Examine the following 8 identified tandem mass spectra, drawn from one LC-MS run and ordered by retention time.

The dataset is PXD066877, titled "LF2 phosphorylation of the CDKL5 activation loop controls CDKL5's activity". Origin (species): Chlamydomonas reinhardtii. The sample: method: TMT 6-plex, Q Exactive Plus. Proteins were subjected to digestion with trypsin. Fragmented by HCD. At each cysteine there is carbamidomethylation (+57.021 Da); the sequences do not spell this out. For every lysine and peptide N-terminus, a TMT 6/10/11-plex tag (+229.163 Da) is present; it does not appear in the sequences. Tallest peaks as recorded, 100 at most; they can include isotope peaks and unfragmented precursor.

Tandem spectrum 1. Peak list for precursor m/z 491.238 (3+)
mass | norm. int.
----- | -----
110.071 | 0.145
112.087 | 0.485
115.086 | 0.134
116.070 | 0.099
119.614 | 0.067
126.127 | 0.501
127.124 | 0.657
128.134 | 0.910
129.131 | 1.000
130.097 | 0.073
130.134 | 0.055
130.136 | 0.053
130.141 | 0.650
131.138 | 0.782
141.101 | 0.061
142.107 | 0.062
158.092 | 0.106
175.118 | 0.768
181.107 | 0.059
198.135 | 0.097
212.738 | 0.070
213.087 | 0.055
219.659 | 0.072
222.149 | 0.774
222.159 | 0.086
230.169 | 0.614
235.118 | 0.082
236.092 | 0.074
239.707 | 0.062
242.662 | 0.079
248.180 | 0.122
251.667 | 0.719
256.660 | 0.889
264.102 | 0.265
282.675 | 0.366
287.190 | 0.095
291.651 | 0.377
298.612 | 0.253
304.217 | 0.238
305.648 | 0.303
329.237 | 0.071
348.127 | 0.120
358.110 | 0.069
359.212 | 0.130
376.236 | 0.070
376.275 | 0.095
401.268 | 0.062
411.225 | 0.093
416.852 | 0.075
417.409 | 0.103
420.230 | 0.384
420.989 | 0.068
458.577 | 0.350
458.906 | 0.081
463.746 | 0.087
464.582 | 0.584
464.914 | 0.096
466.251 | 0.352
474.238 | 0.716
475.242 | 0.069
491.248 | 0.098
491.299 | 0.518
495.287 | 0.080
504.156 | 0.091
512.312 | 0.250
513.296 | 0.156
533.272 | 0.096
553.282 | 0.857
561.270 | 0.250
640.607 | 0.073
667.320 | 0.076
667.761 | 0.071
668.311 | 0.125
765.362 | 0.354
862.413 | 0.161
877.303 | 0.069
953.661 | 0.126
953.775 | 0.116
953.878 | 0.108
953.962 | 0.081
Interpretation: GRS(ph)PPDSPHGR (confidence 99%)
Mods: phosphorylation on S3
Elemental formula: C55[13C]4H96N20[15N]O21P
Backbone bonds with an ion: 8 of 10
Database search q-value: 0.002
Residues the ladder does not order: P8-G10
Peaks accounted for: y1 175.118; y4 466.251; y5 553.282; y6 668.311; y7 765.362; y8 862.413; b1 287.190; b2²⁺ 222.149; b3²⁺ 305.648; y1-NH3 158.092; b3-H3PO4 512.312; b3-H3PO4²⁺ 256.660; b6-H3PO4²⁺ 411.225; precursor-H3PO4³⁺ 458.577; immonium H 110.071; immonium R-NH3 112.087; cleaved tag 230.169; reporter 126.127; reporter 127.124; reporter 128.134; reporter 129.131; reporter 130.134; reporter 130.136; reporter 130.141; reporter 131.138

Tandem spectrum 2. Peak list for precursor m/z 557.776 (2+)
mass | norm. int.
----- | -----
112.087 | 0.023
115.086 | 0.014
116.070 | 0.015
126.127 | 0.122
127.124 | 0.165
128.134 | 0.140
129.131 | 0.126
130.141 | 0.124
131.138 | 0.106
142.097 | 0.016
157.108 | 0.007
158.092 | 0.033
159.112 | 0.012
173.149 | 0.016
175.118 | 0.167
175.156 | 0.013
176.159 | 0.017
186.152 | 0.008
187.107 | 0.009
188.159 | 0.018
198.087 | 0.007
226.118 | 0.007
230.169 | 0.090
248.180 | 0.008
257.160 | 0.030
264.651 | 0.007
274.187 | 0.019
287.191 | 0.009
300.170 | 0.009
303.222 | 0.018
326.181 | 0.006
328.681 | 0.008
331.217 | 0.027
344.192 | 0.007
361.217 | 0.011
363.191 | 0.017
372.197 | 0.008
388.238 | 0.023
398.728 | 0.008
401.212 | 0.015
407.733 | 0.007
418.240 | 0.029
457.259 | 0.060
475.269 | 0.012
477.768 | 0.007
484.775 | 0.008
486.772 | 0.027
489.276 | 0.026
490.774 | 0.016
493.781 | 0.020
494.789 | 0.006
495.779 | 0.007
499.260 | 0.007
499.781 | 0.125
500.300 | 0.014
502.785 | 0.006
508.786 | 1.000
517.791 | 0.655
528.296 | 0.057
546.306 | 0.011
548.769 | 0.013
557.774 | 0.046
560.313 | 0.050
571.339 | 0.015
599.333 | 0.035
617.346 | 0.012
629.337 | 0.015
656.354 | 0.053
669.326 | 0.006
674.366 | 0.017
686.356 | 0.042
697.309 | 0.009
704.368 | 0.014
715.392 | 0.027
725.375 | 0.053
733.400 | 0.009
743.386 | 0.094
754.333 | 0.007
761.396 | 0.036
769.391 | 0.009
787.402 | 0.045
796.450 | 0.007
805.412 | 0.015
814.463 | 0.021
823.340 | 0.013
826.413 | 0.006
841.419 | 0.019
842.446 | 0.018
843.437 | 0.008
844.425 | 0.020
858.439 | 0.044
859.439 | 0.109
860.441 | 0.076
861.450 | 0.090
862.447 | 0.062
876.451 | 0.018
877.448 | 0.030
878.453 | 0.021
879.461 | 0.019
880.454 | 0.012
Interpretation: TGS(ph)AAGSVR (confidence 99%)
Mods: phosphorylation on S3
Elemental formula: C39[13C]4H77N13[15N]O18P
Backbone bonds with an ion: 8 of 8
Residues the ladder does not order: none
Peaks accounted for: y1 175.118; y2 274.187; y3 361.217; y4 418.240; y5 489.276; y6 560.313; b1 331.217; b2 388.238; b5 697.309; b6 754.333; y1-H2O 157.108; y1-NH3 158.092; y2-NH3 257.160; y3-NH3 344.192; y4-NH3 401.212; y7-H3PO4 629.337; y8-H3PO4 686.356; b3-H3PO4 457.259; b4-H3PO4 528.296; b5-H3PO4 599.333; b6-H3PO4 656.354; b7-H3PO4 743.386; a1 303.222; precursor-H3PO4²⁺ 508.786; precursor-H2O²⁺ 548.769; precursor²⁺ 557.774; int(SV-CO) 159.112; int(SV) 187.107; immonium R-NH3 112.087; cleaved tag 230.169; reporter 126.127; reporter 127.124; reporter 128.134; reporter 129.131; reporter 130.141; reporter 131.138

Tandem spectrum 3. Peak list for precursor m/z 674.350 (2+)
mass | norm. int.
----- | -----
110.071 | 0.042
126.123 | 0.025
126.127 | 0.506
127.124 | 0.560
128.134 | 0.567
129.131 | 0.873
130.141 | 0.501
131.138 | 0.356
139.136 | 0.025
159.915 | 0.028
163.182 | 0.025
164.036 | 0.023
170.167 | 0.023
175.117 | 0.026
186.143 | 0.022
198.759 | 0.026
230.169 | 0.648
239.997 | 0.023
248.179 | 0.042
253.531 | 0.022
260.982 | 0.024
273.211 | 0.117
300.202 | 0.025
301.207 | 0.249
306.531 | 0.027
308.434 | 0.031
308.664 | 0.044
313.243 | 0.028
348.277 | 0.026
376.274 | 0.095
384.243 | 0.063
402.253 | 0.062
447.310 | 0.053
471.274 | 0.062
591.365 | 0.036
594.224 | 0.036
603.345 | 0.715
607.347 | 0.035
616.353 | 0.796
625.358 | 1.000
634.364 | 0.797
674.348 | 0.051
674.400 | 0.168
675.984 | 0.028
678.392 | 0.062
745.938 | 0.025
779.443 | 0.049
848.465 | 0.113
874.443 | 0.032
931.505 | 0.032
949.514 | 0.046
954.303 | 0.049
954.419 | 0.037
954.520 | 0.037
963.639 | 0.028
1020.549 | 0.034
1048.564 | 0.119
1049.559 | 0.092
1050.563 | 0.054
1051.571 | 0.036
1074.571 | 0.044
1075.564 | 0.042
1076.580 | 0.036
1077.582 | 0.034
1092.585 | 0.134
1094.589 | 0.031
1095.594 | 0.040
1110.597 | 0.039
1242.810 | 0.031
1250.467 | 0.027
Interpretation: ATS(ph)TSGSAK (confidence 95%)
Mods: phosphorylation on S3
Elemental formula: C47[13C]8H97N12[15N]2O22P
Backbone bonds with an ion: 7 of 8
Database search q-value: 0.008
Residues the ladder does not order: G6-S7
Peaks accounted for: y1 376.274; y2 447.310; y4 591.365; y5 678.392; y6 779.443; b1 301.207; b2 402.253; y7-H3PO4 848.465; y8-H3PO4 949.514; b2-H2O 384.243; b3-H3PO4 471.274; b8-H3PO4 874.443; a1 273.211; precursor-H3PO4²⁺ 625.358; precursor²⁺ 674.348; cleaved tag 230.169; reporter 126.123; reporter 126.127; reporter 127.124; reporter 128.134; reporter 129.131; reporter 130.141; reporter 131.138

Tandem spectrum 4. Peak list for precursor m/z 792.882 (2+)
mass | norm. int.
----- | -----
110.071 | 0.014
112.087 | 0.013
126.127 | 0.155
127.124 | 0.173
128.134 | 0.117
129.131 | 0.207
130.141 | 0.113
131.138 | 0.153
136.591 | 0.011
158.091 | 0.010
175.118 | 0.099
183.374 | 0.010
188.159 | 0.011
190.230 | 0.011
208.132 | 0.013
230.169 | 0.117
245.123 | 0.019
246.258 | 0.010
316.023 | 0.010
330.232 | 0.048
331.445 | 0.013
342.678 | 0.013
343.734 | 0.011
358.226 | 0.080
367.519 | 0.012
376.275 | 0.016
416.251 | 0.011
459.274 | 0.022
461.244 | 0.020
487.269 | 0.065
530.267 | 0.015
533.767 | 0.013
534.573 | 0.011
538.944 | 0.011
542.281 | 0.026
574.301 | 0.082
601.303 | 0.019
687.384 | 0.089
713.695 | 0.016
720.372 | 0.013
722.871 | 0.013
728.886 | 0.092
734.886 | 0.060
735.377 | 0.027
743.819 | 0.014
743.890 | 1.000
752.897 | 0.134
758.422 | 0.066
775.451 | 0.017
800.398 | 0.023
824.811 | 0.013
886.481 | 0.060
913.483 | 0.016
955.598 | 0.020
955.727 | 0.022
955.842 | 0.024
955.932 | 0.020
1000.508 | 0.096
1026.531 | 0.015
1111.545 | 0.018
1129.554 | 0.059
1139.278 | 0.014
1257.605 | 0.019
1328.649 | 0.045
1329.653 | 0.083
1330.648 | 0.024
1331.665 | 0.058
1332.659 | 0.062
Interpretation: QESLAQAS(ph)GAASR (confidence 99%)
Mods: phosphorylation on S8
Elemental formula: C58[13C]4H107N19[15N]O26P
Backbone bonds with an ion: 8 of 12
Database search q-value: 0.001
Residues the ladder does not order: A7-S8, G9-S12
Peaks accounted for: y1 175.118; y5 461.244; b1 358.226; b2 487.269; b3 574.301; b4 687.384; b5 758.422; b6 886.481; y1-NH3 158.091; y2-NH3 245.123; y6-H3PO4 530.267; y7-H3PO4 601.303; y9-H3PO4 800.398; y10-H3PO4 913.483; y11-H3PO4 1000.508; y12-H3PO4 1129.554; b8-H3PO4 1026.531; a1 330.232; a2 459.274; precursor-H3PO4²⁺ 743.890; immonium R-NH3 112.087; cleaved tag 230.169; reporter 126.127; reporter 127.124; reporter 128.134; reporter 129.131; reporter 130.141; reporter 131.138

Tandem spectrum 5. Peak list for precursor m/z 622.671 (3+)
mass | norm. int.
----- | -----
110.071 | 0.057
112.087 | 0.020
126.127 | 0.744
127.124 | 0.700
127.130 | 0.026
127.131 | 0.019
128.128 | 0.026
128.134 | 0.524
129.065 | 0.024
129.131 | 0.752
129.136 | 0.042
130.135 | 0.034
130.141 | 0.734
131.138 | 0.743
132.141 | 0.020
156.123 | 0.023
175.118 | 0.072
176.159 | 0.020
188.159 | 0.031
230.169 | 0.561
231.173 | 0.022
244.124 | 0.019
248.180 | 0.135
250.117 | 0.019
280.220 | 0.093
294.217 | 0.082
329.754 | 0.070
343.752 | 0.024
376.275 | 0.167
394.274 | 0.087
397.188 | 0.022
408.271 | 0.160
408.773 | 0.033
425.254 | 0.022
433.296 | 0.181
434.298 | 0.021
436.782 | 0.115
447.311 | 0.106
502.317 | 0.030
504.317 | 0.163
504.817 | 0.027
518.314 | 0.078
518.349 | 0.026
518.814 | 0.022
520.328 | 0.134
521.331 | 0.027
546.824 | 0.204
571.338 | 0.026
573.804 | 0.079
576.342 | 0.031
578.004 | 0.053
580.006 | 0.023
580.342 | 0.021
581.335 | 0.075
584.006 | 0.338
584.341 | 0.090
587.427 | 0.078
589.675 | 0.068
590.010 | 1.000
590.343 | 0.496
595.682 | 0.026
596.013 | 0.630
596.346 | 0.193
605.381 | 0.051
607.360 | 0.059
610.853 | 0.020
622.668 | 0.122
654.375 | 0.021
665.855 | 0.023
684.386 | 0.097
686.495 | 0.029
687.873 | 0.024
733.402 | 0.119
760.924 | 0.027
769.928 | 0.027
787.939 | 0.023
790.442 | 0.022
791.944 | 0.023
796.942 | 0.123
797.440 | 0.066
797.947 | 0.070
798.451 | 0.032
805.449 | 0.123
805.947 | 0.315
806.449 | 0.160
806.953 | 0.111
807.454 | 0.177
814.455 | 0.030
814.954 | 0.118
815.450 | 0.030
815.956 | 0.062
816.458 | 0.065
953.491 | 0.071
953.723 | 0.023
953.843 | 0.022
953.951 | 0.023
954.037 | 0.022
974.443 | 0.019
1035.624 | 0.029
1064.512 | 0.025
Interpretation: KVEGYGS(ph)SSGK (confidence 99%)
Mods: phosphorylation on S7
Elemental formula: C70[13C]12H136N16[15N]3O27P
Backbone bonds with an ion: 10 of 10
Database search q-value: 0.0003
Residues the ladder does not order: none
Peaks accounted for: y1 376.275; y2 433.296; y3 520.328; y4 607.360; b1 587.427; b1²⁺ 294.217; b2 686.495; b2²⁺ 343.752; b3²⁺ 408.271; b4²⁺ 436.782; b5 1035.624; b5²⁺ 518.314; b6²⁺ 546.824; y3-H2O 502.317; y6-H3PO4 733.402; y8-H3PO4 953.491; b7-H3PO4²⁺ 581.335; precursor-H3PO4³⁺ 590.010; precursor³⁺ 622.668; cleaved tag 230.169; reporter 126.127; reporter 127.124; reporter 127.130; reporter 127.131; reporter 128.128; reporter 128.134; reporter 129.131; reporter 129.136; reporter 130.135; reporter 130.141; reporter 131.138; reporter 13C 132.141; cleaved tag 13C 231.173; b3²⁺ 13C 408.773; y2 13C 434.298; b5²⁺ 13C 518.814; y3 13C 521.331; precursor-H3PO4³⁺ 13C 590.343

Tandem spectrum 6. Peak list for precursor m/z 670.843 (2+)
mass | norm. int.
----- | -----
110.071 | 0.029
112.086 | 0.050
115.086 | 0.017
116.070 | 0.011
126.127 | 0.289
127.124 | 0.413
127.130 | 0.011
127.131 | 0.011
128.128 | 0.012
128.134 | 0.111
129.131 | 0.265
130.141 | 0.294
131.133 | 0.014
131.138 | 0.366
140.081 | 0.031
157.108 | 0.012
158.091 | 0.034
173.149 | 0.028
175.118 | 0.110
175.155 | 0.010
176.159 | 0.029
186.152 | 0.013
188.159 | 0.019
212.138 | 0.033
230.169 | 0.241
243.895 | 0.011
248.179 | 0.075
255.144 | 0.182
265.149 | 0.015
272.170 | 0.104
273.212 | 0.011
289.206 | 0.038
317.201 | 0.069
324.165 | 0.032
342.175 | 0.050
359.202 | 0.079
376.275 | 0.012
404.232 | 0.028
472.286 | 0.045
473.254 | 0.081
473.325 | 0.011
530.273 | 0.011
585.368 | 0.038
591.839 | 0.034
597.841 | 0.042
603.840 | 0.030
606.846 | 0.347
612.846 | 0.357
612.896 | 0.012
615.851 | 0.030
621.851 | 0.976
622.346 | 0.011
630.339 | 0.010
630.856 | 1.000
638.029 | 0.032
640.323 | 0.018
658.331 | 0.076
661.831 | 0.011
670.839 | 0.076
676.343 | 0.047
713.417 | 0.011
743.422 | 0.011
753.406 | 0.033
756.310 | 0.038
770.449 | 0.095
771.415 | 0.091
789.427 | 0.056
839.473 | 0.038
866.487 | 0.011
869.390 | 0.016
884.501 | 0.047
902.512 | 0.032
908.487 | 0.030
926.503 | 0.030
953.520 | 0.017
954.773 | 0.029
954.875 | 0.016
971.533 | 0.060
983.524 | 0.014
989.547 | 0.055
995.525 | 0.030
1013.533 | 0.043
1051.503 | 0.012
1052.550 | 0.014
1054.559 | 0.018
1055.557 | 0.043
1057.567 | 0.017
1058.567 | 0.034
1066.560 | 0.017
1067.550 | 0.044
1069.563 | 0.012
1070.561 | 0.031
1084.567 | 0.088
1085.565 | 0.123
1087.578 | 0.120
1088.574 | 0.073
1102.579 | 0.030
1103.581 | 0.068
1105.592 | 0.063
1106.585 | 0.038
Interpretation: SSS(ph)GQLLSPR (confidence 98%)
Mods: phosphorylation on S3
Elemental formula: C50[13C]4H95N15[15N]O21P
Backbone bonds with an ion: 8 of 9
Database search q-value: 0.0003
Residues the ladder does not order: G4-Q5
Peaks accounted for: y1 175.118; y2 272.170; y3 359.202; y4 472.286; y5 585.368; y7 770.449; b1 317.201; b2 404.232; b5 756.310; b6 869.390; y1-H2O 157.108; y1-NH3 158.091; y2-NH3 255.144; y3-NH3 342.175; y8-H3PO4 839.473; y9-H3PO4 926.503; b3-H3PO4 473.254; b4-H3PO4 530.273; b5-H3PO4 658.331; b6-H3PO4 771.415; b7-H3PO4 884.501; b8-H3PO4 971.533; b8-H2O 1051.503; a1 289.206; precursor-H3PO4²⁺ 621.851; precursor-H2O²⁺ 661.831; precursor²⁺ 670.839; immonium R-NH3 112.086; cleaved tag 230.169; reporter 126.127; reporter 127.124; reporter 127.130; reporter 127.131; reporter 128.128; reporter 128.134; reporter 129.131; reporter 130.141; reporter 131.133; reporter 131.138; precursor-H3PO4²⁺ 13C 622.346

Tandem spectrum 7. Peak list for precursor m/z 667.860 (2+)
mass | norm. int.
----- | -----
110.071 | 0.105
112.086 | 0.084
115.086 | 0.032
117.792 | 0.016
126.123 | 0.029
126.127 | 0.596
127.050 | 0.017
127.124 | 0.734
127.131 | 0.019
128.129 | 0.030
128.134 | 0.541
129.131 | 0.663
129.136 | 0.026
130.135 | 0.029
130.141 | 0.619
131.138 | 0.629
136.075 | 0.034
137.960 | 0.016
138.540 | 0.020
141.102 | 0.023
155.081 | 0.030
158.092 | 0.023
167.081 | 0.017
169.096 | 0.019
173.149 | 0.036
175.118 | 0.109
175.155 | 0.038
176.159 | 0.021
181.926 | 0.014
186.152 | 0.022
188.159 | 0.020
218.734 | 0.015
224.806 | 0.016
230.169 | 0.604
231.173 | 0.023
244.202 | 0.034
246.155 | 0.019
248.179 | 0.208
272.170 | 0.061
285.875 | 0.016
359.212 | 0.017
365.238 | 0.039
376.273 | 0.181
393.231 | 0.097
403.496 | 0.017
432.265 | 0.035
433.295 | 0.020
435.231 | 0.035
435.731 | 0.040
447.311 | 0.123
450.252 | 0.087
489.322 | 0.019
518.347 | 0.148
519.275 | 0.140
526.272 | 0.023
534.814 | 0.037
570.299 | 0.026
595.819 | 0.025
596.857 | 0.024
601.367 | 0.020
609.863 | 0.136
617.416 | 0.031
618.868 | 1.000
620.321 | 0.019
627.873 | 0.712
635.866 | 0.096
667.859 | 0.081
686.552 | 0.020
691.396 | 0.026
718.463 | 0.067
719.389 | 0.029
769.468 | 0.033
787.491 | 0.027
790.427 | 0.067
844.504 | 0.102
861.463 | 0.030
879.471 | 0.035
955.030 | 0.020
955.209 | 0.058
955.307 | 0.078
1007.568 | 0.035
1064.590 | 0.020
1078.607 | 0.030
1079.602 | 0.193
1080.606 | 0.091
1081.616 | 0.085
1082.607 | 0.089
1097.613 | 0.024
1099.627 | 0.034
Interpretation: YGS(ph)TVAAK (confidence 99%)
Mods: phosphorylation on S3
Elemental formula: C51[13C]8H98N11[15N]2O19P
Backbone bonds with an ion: 7 of 7
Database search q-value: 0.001
Residues the ladder does not order: none
Peaks accounted for: y1 376.273; y2 447.311; y3 518.347; y4 617.416; y5 718.463; b1 393.231; b2 450.252; y7-H3PO4 844.504; b3-H3PO4 519.275; b4-H3PO4 620.321; b5-H3PO4 719.389; b6-H3PO4 790.427; b7-H3PO4 861.463; a1 365.238; precursor-H3PO4²⁺ 618.868; precursor²⁺ 667.859; immonium Y 136.075; cleaved tag 230.169; reporter 126.123; reporter 126.127; reporter 127.124; reporter 127.131; reporter 128.129; reporter 128.134; reporter 129.131; reporter 129.136; reporter 130.135; reporter 130.141; reporter 131.138; cleaved tag 13C 231.173

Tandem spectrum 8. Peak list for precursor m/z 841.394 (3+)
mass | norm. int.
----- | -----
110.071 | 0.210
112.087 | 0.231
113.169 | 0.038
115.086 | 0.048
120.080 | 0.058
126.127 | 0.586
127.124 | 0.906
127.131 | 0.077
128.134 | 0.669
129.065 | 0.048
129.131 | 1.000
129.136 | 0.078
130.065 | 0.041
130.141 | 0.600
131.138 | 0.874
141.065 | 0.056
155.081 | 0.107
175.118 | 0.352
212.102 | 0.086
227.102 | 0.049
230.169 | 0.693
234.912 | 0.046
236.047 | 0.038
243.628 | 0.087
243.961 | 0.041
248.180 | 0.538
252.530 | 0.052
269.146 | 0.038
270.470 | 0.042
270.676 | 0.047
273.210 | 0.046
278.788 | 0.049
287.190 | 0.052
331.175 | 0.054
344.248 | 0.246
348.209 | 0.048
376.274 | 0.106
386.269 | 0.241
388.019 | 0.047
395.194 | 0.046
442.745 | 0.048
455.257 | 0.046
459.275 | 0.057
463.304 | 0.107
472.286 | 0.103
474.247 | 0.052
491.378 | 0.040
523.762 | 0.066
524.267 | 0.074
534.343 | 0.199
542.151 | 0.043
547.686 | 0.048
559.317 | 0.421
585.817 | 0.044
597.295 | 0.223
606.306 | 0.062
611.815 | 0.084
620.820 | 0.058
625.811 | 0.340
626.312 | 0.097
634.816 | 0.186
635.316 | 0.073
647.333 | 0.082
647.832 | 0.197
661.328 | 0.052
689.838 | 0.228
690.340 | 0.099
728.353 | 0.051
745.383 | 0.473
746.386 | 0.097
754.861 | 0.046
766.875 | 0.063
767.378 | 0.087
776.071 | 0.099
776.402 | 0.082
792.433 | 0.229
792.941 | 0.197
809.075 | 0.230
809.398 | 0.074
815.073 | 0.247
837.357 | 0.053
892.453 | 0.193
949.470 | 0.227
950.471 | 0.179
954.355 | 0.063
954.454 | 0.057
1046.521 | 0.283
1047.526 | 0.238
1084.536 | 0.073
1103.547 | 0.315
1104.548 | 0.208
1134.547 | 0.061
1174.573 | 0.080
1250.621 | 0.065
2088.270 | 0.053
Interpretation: RPGS(ph)GGGGAGGGGGGAGPGFGESPSLR (confidence 90%)
Mods: phosphorylation on S4
Elemental formula: C98[13C]4H162N34[15N]O38P
Backbone bonds with an ion: 11 of 26
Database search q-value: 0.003
Residues the ladder does not order: P2-G3, S4-G15, G21-E22, P24-L26
Peaks accounted for: y1 175.118; y4 472.286; y5 559.317; y7 745.383; y8 892.453; y9 949.470; y10 1046.521; y10²⁺ 523.762; y11 1103.547; y12 1174.573; b1 386.269; b3²⁺ 270.676; y4-NH3 455.257; y7-NH3 728.353; b14-H3PO4²⁺ 597.295; b15-H3PO4 1250.621; b15-H3PO4²⁺ 625.811; b16-H3PO4²⁺ 661.328; b17-H3PO4²⁺ 689.838; b19-H3PO4²⁺ 766.875; int(GA) 129.065; int(PG) 155.081; int(GPG) 212.102; immonium R-NH3 112.087; immonium F 120.080; cleaved tag 230.169; reporter 126.127; reporter 127.124; reporter 127.131; reporter 128.134; reporter 129.131; reporter 129.136; reporter 130.141; reporter 131.138; y10²⁺ 13C 524.267; b15-H3PO4²⁺ 13C 626.312; b17-H3PO4²⁺ 13C 690.340; y7 13C 746.386; b19-H3PO4²⁺ 13C 767.378; y9 13C 950.471; y10 13C 1047.526; y11 13C 1104.548